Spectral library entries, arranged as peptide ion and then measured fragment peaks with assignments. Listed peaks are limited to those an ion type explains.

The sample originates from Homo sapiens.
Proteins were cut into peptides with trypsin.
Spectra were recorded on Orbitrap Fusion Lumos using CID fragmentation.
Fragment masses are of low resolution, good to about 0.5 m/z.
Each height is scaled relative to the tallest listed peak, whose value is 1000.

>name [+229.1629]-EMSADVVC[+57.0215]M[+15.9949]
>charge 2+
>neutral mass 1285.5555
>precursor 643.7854
#m/e, Abund, assignment
308.08, 84, y2-H2O+
326.14, 465, y2+
425.21, 233, y3+
524.29, 29, y4+
577.33, 24, b3+
635.08, 96, p-H2O++
763.45, 43, b5+
862.53, 370, b6+
863.52, 17, b6+ M+1
961.62, 1000, b7+
1121.64, 200, b8+
Probability correct: 99%

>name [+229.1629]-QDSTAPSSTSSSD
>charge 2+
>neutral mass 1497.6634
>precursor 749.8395
#m/e, Abund, assignment
395.10, 42, y4+
496.18, 26, y5+
560.20, 27, b3+
583.32, 48, y6+
661.39, 112, b4+
662.25, 17, b4+ M+1
732.24, 1000, b5+
733.27, 27, b5+ M+1
767.35, 526, y8+
768.25, 23, y8+ M+1
838.37, 94, y9+
916.58, 52, b7+
1003.45, 37, b8+
1104.59, 123, b9+
1191.62, 29, b10+
Probability correct: 99%